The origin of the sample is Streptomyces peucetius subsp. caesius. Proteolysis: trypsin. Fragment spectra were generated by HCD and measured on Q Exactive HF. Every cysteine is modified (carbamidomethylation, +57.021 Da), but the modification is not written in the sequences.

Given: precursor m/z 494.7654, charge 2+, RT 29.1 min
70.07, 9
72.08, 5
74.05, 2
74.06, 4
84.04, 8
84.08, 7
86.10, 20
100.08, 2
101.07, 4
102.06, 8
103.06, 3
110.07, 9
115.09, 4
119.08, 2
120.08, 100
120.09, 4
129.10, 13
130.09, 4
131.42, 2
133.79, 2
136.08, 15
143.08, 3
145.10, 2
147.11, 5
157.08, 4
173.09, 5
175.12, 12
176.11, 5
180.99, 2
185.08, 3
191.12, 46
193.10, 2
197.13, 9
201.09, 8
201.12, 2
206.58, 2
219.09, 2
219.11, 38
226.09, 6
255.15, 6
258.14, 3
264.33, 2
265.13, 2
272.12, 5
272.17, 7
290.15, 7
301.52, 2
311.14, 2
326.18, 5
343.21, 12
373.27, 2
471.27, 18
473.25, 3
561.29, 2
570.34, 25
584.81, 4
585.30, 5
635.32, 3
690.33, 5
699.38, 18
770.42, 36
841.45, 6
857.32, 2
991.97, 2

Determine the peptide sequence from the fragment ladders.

The precursor's neutral mass is 987.516 Da, given m/z 494.7654 and charge 2+.

y ions in order from the C-terminus, measured from water plus a proton (19.018):
y1 175.12: +156.10 = R
y2 272.17: +97.05 = P
y3 343.21: +71.04 = A
y4 471.27: +128.06 = Q
y5 570.34: +99.07 = V
y6 699.38: +129.04 = E
y7 770.42: +71.04 = A
y8 841.45: +71.03 = A
Interval from the last y ion to the full peptide (MH+): 147.07 = F

b ladder as read from the N-terminus, with a proton (1.007) as the base:
b2 219.11: +218.10 = a gap that may be A + F (this step gives no order)
b3 290.15: +71.04 = A

The match is FAAEVQAPR (calculated mass 987.514 Da).

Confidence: very high, 99%
Marked peaks: 70.07 -> Imm-P, 72.08 -> Imm-V, 84.04 -> Imm-E-H2O, 101.07 -> Imm-Q, 102.06 -> Imm-E, 115.09 -> AA-CO internal, 120.08 -> Imm-F, 143.08 -> AA internal, 173.09 -> AE-CO internal, 175.12 -> y1, 191.12 -> a2, 201.09 -> AE internal, 219.11 -> b2, 255.15 -> y2-NH3, 272.12 -> AAE internal, 272.17 -> y2, 290.15 -> b3, 326.18 -> y3-NH3, 343.21 -> y3, 471.27 -> y4, 570.34 -> y5, 699.38 -> y6, 770.42 -> y7, 841.45 -> y8